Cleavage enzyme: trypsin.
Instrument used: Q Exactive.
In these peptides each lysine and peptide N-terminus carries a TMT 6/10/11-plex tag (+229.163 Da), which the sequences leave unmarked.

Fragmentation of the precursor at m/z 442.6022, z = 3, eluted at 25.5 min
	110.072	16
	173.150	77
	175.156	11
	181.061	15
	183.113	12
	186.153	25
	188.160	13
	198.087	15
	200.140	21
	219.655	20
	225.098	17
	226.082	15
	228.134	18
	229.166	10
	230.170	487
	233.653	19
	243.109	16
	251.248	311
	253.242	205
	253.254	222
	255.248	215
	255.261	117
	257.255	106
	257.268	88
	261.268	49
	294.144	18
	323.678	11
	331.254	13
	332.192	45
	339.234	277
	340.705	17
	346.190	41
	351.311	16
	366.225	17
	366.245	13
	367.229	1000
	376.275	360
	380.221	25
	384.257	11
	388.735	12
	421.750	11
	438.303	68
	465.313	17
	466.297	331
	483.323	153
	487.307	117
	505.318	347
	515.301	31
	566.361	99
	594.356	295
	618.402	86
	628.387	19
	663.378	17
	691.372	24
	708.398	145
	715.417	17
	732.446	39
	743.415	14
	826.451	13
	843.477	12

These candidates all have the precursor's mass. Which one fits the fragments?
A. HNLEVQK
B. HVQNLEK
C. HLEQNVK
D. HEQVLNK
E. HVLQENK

B, sequence HVQNLEK. Matched b and y ions: 4 for A, 9 for B, 2 for C, 2 for D and 4 for E.

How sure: 0.99
Assigned peaks:
ion	m/z
Imm-H	110.072
VQ-CO internal	200.140
VQ internal	228.134
cleaved tag	230.170
b2^2	233.653
QN internal	243.109
a1	339.234
b4-NH3^2	346.190
b1	367.229
y1	376.275
y5-H2O^2	421.750
a2	438.303
b2	466.297
y2-H2O	487.307
y2	505.318
a3	566.361
b3	594.356
y3	618.402
b4-NH3	691.372
b4	708.398
y4-NH3	715.417
y4	732.446
y5-NH3	843.477